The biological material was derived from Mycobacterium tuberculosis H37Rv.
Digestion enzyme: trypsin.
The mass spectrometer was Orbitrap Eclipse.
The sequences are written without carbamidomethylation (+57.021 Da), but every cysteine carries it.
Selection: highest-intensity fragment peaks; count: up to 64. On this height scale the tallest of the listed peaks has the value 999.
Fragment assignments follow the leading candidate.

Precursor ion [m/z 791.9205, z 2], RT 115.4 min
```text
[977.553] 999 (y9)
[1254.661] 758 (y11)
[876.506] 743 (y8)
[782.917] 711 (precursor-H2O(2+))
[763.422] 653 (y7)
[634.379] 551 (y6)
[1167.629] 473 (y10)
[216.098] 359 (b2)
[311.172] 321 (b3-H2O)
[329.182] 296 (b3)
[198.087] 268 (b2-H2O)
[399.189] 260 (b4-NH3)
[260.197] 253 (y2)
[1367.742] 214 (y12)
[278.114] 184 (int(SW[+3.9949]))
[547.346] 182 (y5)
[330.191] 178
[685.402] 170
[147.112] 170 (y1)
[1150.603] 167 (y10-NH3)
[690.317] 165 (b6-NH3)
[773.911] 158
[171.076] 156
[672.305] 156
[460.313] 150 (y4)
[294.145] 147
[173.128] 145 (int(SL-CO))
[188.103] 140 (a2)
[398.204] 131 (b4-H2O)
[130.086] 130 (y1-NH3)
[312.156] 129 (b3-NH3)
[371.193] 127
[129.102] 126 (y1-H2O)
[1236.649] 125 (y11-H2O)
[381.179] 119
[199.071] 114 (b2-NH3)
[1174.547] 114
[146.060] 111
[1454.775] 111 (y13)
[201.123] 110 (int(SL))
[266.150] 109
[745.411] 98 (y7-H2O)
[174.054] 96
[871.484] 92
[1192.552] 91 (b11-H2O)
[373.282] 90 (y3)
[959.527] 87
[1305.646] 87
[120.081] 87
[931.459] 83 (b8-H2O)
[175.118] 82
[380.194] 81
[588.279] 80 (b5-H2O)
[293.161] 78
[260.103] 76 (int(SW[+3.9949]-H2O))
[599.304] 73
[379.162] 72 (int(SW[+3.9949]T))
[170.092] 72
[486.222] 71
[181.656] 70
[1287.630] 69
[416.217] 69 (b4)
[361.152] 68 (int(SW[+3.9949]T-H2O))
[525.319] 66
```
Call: QSLSW[+3.9949]TLESSSLLK [highly likely]
Formula: C69H115N17O25
Calculated mass: 1581.8250 Da
Precursor mass error: +0.9 ppm
Matched intensity: 79%
Bond coverage: 13 of 13
Neutral mass: 1581.826 Da
Residues the ladder does not order: none